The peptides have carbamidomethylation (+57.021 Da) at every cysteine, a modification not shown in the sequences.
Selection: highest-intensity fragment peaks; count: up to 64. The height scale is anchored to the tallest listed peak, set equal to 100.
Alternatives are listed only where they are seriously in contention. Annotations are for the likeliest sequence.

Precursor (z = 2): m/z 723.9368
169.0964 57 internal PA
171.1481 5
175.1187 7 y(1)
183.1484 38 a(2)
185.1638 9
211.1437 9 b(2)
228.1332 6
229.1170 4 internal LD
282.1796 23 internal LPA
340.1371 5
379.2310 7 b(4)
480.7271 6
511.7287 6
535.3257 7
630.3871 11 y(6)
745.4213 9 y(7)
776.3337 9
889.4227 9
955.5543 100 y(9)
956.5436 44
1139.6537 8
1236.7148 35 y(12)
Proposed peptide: PLPALPLDALLTGR - 90%
Modifications: none
Elemental formula: C67H115N17O18
Calculated mass: 1445.8606 Da
Matched intensity: 72%
Neutral mass: 1445.859 Da
Stretches of unproven order: P1-L2, P3-A4, P6-L7, A9-G13

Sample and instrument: Sample: Pseudomonas aeruginosa PAO1. Sample conditions: material: cells; medium: M9 minimal medium; time: 16 h (mid-log phase). The sample was digested using trypsin. These spectra were measured on Q Exactive.